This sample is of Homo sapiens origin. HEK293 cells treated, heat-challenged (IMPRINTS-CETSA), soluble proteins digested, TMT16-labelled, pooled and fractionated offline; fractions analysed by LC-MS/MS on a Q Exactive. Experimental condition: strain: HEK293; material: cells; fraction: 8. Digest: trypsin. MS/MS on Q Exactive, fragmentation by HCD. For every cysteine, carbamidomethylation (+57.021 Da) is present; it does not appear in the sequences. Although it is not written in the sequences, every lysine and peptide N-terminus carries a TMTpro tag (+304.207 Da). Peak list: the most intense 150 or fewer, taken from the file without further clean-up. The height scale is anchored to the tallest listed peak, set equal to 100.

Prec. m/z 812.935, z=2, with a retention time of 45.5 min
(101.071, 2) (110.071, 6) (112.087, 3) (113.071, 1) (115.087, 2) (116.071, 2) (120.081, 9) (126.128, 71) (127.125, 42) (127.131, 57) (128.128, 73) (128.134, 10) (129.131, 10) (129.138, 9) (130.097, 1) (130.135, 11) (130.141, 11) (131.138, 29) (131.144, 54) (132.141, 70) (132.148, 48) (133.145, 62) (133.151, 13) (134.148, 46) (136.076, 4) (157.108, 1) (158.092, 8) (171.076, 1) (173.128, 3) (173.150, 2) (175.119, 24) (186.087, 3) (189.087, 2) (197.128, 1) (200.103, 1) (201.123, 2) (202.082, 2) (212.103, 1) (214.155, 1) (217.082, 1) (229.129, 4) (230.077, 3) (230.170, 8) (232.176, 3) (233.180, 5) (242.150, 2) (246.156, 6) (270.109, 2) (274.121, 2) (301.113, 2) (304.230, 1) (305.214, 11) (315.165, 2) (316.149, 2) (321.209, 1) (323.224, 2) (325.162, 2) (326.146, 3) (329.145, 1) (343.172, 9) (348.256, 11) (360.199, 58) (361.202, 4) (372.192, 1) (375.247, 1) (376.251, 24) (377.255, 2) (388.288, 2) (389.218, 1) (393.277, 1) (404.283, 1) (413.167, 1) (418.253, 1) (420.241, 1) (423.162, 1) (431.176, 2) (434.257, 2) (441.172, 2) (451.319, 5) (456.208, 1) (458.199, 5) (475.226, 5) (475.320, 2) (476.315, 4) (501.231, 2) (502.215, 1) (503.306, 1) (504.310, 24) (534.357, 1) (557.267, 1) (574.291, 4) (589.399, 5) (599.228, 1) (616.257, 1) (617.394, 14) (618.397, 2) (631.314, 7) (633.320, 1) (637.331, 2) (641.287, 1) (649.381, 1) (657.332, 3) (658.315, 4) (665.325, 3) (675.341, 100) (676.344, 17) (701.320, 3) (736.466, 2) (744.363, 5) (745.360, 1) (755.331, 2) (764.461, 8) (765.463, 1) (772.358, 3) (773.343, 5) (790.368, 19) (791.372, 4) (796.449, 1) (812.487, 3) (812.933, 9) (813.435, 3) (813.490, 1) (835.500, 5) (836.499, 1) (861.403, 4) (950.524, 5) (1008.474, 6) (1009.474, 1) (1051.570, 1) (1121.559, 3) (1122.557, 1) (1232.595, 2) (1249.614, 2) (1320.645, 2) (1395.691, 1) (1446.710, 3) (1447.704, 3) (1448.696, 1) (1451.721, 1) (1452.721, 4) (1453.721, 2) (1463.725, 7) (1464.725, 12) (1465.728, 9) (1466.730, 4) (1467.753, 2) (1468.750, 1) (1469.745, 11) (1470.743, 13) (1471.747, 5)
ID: AQIFAN[Deamidated]TVDNAR (0.99)
Formula: C64[13C]7H114N18[15N]2O23
Theoretical neutral mass: 1623.8541 Da
Matched intensity: 85%
Cleavages seen: 11 of 11
Protein match: Keratin, type I cytoskeletal 18 (KRT18, P05783)
Location: 138-149
Protein's organism: Homo sapiens
Neutral mass: 1623.855 Da
Peak identities: imm Q (101.071), imm R-NH3 (112.087), imm F (120.081), tag reporter (126.128), tag reporter (127.125), tag reporter (127.131), tag reporter (128.128), tag reporter (128.134), tag reporter (129.131), tag reporter (129.138), tag reporter (130.135), tag reporter (130.141), tag reporter (131.138), tag reporter (131.144), tag reporter (132.141), tag reporter (132.148), tag reporter (133.145), tag reporter (133.151), tag reporter (134.148), y1-H2O (157.108), y1-NH3 (158.092), TV-CO internal (173.128), y1 (175.119), NA internal (186.087), N[Deamidated]T-CO internal (189.087), TV internal (201.123), DN-CO internal (202.082), QI-CO internal (214.155), N[Deamidated]T internal (217.082), y2-NH3 (229.129), DN internal (230.077), QI internal (242.150), y2 (246.156), DNA internal (301.113), cleaved tag (305.214), N[Deamidated]TV internal (316.149), VDN internal (329.145), y3-NH3 (343.172), a1 (348.256), y3 (360.199), y3 13C (361.202), b1 (376.251), b1 13C (377.255), QIF internal (389.218), N[Deamidated]TVD internal (431.176), y4-NH3 (458.199), y4 (475.226), a2 (476.315), b2 (504.310), y5-NH3 (557.267), y5 (574.291), a3 (589.399), b3 (617.394), b3 13C (618.397), y6-H2O (657.332), y6-NH3 (658.315), y6 (675.341), y6 13C (676.344), a4 (736.466), b4 (764.461), b4 13C (765.463), y7-H2O (772.358), y7-NH3 (773.343), y7 (790.368), y7 13C (791.372), p²⁺ (812.933), p²⁺ 13C (813.435), b5 (835.500), b5 13C (836.499), y8 (861.403), b6 (950.524), y9 (1008.474), y9 13C (1009.474), b7 (1051.570), y10 (1121.559), y10 13C (1122.557), y11-NH3 (1232.595), y11 (1249.614)